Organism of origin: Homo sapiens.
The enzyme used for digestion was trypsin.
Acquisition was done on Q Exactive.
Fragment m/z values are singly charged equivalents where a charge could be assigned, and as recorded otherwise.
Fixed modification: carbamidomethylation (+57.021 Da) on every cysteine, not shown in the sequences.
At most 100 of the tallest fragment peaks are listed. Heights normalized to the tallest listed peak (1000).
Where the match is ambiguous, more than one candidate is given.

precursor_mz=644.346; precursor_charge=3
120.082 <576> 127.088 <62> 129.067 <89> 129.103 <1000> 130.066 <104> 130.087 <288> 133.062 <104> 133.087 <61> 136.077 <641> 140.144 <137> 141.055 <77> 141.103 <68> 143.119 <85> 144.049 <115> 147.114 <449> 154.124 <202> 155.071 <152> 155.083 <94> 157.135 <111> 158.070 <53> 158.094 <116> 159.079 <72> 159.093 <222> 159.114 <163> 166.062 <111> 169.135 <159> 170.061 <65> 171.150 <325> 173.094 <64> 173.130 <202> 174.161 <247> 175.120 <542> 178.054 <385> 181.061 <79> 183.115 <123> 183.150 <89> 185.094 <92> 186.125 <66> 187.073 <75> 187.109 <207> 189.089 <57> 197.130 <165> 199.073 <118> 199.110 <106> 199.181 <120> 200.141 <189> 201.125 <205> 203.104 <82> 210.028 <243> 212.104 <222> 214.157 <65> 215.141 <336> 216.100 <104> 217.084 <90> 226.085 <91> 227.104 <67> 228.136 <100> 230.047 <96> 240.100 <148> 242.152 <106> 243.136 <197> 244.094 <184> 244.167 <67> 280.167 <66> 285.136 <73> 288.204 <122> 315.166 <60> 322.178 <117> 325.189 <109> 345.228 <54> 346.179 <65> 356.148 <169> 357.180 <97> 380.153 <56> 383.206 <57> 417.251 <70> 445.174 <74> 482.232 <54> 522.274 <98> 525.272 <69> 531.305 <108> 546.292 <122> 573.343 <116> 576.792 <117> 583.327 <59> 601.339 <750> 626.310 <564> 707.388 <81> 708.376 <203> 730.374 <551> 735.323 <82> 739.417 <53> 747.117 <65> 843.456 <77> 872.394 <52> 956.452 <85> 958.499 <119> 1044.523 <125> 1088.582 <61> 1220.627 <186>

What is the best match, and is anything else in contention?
{"KKPNISGFTDISPEELR": 0.99}

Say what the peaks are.
| m/z | ion |
|---|---|
| 129.10 | b2^2 |
| 601.34 | b11^2 |
| 120.08 | imm(F) |
| 626.31 | y5-NH3 |
| 730.37 | y6 |
| 175.12 | y1 |
| 356.15 | int PEE |
| 546.29 | y4 |
| 288.20 | y2 |
| 958.50 | y8 |
| 322.18 | y5^2 |
| 158.09 | y1-NH3 |
| 325.19 | int PNI |
| 357.18 | y6-NH3^2 |
| 843.46 | y7 |
| 417.25 | y3 |
| 1088.58 | b10 |
| 315.17 | int NIS |

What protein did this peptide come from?
Nucleoporin NUP42 (NUP42, O15504), residues 143 to 159.